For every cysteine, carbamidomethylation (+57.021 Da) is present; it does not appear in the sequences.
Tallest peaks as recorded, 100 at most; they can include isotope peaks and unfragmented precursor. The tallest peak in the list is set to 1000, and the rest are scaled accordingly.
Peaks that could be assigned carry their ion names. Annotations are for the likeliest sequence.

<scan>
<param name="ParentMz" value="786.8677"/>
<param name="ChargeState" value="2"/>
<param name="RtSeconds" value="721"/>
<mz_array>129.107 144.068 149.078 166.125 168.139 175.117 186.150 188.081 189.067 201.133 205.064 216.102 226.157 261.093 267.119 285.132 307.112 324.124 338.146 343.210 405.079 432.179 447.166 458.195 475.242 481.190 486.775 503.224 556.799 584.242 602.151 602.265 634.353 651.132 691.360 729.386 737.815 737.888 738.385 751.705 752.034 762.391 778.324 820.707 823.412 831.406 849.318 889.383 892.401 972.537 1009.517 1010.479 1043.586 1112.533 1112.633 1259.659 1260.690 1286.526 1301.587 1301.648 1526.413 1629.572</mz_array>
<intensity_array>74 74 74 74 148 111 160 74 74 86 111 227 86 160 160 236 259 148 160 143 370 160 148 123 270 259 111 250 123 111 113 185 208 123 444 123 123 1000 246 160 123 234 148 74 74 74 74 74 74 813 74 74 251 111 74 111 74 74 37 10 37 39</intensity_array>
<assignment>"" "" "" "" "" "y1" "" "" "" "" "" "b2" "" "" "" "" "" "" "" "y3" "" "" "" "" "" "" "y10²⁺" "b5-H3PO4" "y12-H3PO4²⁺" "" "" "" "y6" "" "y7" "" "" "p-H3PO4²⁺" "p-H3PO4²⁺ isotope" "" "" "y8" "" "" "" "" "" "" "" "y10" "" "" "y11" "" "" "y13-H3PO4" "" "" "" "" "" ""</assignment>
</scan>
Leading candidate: NTFS(ph)APLAGPHGPAR (98%)
Modified residues: phosphorylation on S4 | Molecular formula: C66H102N21O22P | Monoisotopic mass: 1571.7246 Da | Matched intensity: 43% | Order not shown by the fragments: N1-T2, F3-S4, P6-L7, P10-G12, P13-A14

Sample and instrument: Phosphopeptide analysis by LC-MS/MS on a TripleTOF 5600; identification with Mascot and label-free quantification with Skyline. Recorded for this sample: organism: Physcomitrella patens. The digest was prepared with trypsin. Instrument of acquisition: TripleTOF 5600.